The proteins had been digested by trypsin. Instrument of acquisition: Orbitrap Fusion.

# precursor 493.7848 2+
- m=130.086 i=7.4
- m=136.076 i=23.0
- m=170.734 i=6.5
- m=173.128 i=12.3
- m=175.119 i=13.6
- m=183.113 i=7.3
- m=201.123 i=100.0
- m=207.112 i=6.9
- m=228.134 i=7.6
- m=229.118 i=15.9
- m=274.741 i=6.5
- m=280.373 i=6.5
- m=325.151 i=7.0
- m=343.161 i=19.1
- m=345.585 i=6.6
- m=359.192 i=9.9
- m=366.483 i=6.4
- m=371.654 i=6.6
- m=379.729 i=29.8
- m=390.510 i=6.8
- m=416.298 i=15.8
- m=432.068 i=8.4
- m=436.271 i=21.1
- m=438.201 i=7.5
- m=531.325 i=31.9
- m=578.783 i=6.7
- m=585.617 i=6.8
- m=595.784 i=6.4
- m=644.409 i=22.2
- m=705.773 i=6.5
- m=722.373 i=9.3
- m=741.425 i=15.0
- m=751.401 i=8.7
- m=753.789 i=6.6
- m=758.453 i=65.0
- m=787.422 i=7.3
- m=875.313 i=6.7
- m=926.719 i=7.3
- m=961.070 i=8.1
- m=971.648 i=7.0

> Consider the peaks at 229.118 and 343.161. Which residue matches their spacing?
The residue mass of asparagine (N) is 114.043, which matches the gap of 114.043.

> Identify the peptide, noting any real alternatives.
DINLDIKR, very high

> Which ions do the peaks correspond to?
- 175.119: y1+
- 201.123: a2+
- 228.134: int IN
- 229.118: b2+
- 325.151: b3-H2O+
- 343.161: b3+
- 379.729: y6++
- 416.298: y3+
- 436.271: y7++
- 531.325: y4+
- 644.409: y5+
- 741.425: y6-NH3+
- 758.453: y6+